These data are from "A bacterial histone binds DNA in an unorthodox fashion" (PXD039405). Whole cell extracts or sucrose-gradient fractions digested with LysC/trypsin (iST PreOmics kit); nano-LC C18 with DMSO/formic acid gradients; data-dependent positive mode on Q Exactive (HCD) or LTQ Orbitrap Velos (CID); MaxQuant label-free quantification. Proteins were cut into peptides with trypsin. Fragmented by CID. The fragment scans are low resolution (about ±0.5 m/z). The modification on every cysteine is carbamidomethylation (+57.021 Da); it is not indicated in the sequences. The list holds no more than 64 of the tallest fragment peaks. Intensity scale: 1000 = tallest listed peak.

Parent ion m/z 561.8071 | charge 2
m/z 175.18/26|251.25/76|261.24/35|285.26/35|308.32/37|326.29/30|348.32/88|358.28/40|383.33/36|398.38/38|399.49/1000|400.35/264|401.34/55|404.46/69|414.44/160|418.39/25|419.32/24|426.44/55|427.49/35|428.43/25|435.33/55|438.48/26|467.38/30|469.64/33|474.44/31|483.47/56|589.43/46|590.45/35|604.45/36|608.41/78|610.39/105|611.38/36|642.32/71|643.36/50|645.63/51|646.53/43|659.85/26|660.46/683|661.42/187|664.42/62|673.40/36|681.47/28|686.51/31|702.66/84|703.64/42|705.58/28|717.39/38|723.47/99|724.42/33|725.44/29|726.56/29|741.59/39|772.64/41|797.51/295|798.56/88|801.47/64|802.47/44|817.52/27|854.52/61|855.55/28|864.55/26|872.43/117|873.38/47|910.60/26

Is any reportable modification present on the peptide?
None.

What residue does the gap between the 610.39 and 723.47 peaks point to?
The gap comes to 113.08. The residue that fits is leucine or isoleucine (L/I), residue mass 113.08.

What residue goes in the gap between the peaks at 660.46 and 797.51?
The step is 137.05; histidine (H) has residue mass 137.06 and matches it.

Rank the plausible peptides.
1) DPLHFLPQR | 99%

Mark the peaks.
175.18 is y1, 400.35 is y3, 660.46 is y5, 797.51 is y6, 399.49 is y6²⁺, 910.60 is y7, 326.29 is b3, 610.39 is b5, 723.47 is b6, 285.26 is y2-H2O, 308.32 is b3-H2O, 435.33 is a4, 401.34 is y3 isotope, 611.38 is b5 isotope, 661.42 is y5 isotope, 724.42 is b6 isotope, 798.56 is y6 isotope

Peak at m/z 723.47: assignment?
m/z 723.47: b6, the first 6 residues (DPLHFL), charge 1+.

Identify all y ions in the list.
y1, y3, y5, y6 and y7.

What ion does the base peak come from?
Peak m/z 399.49 -> y6²⁺: the last 6 residues (HFLPQR), charge 2+.

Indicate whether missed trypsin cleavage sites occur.
There are none.